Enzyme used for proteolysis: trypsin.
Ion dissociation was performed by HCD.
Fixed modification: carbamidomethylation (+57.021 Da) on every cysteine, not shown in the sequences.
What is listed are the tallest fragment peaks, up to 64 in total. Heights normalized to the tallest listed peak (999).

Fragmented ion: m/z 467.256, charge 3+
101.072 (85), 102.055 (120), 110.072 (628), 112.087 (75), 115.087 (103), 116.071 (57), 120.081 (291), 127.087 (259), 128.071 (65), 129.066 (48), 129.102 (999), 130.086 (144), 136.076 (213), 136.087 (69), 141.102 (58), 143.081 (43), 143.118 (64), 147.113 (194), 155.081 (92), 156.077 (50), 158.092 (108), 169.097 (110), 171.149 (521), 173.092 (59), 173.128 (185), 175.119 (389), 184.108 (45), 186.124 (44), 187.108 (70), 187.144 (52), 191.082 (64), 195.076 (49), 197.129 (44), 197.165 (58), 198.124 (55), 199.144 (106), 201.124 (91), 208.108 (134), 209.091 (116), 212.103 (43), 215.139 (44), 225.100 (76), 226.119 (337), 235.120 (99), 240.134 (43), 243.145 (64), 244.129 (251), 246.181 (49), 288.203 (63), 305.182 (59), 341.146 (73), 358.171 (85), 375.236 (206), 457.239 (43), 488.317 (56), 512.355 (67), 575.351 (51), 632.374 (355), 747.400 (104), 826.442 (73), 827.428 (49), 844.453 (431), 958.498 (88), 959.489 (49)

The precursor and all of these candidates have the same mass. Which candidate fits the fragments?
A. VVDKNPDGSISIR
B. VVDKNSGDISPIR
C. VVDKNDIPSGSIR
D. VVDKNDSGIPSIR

Option A.

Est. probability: 99%
Ions assigned:
mz,ion
171.149,a2
844.453,y8
175.119,y1
632.374,y6
375.236,y3
158.092,y1-17
199.144,b2
747.400,y7
958.498,y9
358.171,internal DKN
112.087,Imm-R-17
826.442,y8-18
288.203,y2
488.317,y4
575.351,y5
827.428,y8-17
457.239,internal VDKN